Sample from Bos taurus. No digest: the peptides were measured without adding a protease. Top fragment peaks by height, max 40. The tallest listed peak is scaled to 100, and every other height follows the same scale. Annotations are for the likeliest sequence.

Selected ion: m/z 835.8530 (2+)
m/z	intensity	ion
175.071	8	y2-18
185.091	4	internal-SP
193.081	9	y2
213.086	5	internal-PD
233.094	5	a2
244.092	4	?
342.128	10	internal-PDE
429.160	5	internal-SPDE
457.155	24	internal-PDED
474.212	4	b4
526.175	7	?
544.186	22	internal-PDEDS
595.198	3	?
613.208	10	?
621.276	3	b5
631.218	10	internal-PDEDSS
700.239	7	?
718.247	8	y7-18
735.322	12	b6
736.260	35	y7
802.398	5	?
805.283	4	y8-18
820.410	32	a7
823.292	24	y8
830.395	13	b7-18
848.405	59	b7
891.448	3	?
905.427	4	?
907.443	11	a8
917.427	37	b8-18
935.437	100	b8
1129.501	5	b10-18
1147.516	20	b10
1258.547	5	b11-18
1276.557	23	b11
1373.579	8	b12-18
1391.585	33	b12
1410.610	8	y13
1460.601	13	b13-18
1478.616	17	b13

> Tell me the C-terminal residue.
Residue: serine (S).

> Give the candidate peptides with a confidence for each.
EMGRFNISPDEDSSS
Chance of being right: 99%

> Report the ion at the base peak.
m/z 935.437 is due to b8, that is, the first 8 residues (EMGRFNIS), charge 1+.